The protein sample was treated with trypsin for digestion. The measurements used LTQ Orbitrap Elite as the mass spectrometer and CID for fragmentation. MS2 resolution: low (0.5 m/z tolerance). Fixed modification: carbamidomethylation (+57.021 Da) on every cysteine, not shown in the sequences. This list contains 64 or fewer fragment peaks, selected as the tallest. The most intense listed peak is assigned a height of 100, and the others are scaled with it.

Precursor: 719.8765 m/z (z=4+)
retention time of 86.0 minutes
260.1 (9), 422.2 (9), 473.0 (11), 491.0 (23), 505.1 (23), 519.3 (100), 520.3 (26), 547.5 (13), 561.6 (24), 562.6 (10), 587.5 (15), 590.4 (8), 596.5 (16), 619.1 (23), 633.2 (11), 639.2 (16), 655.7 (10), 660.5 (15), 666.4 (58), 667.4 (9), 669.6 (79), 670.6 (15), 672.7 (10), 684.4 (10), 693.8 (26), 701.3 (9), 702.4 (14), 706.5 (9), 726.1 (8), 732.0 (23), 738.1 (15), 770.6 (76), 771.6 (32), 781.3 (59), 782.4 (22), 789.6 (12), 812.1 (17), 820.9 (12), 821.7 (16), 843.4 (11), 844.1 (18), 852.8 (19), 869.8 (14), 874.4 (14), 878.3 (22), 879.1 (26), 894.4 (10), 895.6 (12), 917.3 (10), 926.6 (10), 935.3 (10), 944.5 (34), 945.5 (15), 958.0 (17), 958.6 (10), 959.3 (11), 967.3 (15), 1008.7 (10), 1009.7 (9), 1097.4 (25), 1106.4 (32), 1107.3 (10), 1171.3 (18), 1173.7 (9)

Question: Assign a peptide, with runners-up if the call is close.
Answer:
#1 LLDTPIKNLLDTPVK(+42.01)TQYDFPSCR	very strong, 99%

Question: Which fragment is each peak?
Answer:
| m/z | ion |
|---|---|
| 422.2 | y3 |
| 519.3 | y4 |
| 666.4 | y5 |
| 781.3 | y6 |
| 944.5 | y7 |
| 1173.7 | y9 |
| 587.5 | y9++ |
| 770.6 | y12++ |
| 820.9 | y13++ |
| 935.3 | y15++ |
| 895.6 | b8 |
| 1008.7 | b9 |
| 505.1 | b9++ |
| 561.6 | b10++ |
| 619.1 | b11++ |
| 669.6 | b12++ |
| 852.8 | b15++ |
| 967.3 | b17++ |
| 1106.4 | b19++ |
| 660.5 | b12-H2O++ |
| 520.3 | y4 iso1 |
| 667.4 | y5 iso1 |
| 782.4 | y6 iso1 |
| 945.5 | y7 iso1 |

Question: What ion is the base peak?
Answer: m/z 519.3 is due to y4, that is, the last 4 residues (PSCR), charge 1+.

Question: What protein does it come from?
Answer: Methylcytosine dioxygenase TET2 (TET2, Q6N021), residues 1111 to 1134.

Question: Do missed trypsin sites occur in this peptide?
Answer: Total missed: 1 (after K7).